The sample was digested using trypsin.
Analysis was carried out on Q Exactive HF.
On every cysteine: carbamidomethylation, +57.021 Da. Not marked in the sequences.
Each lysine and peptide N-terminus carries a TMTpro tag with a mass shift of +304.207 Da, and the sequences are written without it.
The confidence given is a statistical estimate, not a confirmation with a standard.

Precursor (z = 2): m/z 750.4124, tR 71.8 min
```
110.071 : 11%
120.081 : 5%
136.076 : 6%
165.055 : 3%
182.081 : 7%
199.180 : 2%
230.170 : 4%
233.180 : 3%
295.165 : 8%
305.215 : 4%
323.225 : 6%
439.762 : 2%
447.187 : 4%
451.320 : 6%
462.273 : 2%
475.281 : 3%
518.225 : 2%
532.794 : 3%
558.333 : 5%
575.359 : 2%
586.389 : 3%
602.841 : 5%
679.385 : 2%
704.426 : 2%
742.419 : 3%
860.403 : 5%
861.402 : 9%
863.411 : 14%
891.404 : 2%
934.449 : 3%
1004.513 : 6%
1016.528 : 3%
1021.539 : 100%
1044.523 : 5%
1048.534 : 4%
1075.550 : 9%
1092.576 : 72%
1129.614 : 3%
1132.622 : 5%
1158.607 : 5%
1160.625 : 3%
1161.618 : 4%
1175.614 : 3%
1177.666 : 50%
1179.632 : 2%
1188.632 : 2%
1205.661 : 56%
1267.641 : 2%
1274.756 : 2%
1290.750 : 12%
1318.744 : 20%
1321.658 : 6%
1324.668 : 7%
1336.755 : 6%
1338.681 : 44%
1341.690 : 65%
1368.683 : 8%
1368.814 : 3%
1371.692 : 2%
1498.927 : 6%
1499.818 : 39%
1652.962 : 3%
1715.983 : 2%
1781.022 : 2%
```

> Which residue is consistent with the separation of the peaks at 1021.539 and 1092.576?
The gap comes to 71.037. The residue that fits is alanine (A), residue mass 71.037.

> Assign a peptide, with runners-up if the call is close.
NRPSFDAILY
Confidence in the match: almost certain
Other candidates: none

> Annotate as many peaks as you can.
| m/z | ion |
|---|---|
| 182.081 | y1 |
| 295.165 | y2 |
| 575.359 | b2 |
| 1021.539 | b6 |
| 1092.576 | b7 |
| 1205.661 | b8 |
| 1318.744 | b9 |
| 558.333 | b2-17 |
| 742.419 | b4-17 |
| 1004.513 | b6-17 |
| 1075.550 | b7-17 |
| 1188.632 | b8-17 |
| 1177.666 | a8 |
| 1290.750 | a9 |
| 1499.818 | precursor |
| 447.187 | internal PSFD |
| 518.225 | internal PSFDA |
| 120.081 | F immonium |
| 136.076 | Y immonium |
| 305.215 | tag ion |

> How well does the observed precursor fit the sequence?
Theory gives m/z 750.4125; the error is then -0.1 ppm.